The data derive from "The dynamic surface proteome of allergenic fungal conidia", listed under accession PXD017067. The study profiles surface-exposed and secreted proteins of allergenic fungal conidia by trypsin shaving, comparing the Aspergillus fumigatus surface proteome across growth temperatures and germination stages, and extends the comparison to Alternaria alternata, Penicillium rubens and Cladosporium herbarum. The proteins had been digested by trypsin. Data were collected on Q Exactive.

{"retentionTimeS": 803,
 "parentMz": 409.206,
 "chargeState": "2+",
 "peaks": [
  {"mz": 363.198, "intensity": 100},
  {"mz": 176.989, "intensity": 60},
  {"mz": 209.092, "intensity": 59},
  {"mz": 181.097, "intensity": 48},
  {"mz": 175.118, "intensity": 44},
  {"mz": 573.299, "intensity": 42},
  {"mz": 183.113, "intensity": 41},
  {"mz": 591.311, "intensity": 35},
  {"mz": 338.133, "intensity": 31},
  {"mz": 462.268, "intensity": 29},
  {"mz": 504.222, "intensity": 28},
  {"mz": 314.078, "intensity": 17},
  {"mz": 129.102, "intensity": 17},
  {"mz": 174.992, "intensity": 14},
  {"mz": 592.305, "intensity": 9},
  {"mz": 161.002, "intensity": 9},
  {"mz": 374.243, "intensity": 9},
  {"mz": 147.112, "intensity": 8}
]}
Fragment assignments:
mz,ion
175.118,y1
209.092,b2-18
338.133,b3-18
363.198,y3
462.268,y4
573.299,y5-18
591.311,y5
Sequence: EPEVSTR
Certainty: high
Lower-ranked matches: none close
Elemental formula: C33H56N10O14
Bond coverage: 4 of 6
Source protein: Patched sphingolipid transporter (Ncr1), putative (AFUA_6G09980, Q4WMG5)
Location: 64-70
Precursor neutral mass: 816.397 Da